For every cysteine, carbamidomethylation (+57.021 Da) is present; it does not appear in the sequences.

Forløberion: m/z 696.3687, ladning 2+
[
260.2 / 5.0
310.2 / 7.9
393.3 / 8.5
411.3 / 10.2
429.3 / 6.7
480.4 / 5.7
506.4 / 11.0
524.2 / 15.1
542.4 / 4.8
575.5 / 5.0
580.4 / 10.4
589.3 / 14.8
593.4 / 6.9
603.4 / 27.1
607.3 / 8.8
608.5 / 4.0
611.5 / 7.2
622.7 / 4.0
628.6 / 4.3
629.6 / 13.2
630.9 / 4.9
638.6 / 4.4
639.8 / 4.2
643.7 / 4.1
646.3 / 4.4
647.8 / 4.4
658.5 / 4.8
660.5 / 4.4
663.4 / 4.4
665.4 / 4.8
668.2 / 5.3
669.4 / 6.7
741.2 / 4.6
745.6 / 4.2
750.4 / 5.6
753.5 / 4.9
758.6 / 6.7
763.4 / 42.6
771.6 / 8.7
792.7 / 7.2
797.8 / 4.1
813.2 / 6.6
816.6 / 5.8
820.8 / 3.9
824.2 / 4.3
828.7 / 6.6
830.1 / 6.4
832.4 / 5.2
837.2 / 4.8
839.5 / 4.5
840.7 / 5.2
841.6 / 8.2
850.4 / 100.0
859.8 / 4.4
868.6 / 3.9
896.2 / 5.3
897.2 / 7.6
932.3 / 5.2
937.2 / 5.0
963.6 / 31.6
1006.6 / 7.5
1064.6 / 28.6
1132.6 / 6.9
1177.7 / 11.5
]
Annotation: y2 +LK (260.2), y4 +MD (506.4), y5 +P (603.4), y6 +C (763.4), y7 +S (850.4), y8 +L (963.6), y9 +T (1064.6), y10 +L (1177.7), y10^2+ (589.3), b4 (429.3), b5 +L (542.4), b6 +S (629.6), b10 (1132.6), y7-H2O (832.4), y10-H2O^2+ (580.4), b3-H2O (310.2), b4-H2O (411.3), b6-H2O (611.5), b7-H2O (771.6)
Ranked matches:
  LTLTLSCPMDLK	99%
Formula: C60H106N14O19S2
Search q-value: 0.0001
Precursor neutral mass: 1390.723 Da

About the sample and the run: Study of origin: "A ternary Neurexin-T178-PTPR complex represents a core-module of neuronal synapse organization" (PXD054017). Organisms in this study: Mus musculus and Rattus norvegicus. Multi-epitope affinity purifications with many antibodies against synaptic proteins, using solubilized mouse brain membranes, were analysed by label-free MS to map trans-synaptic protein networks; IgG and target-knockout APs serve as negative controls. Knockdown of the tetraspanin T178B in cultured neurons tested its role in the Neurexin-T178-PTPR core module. Experimental condition: material: brain membrane fraction; treatment: control IgG affinity purification; method: Orbitrap Elite, CID top10. Proteins were proteolysed with trypsin. Method used for fragmentation: CID. Fragment m/z values are accurate only to about 0.5.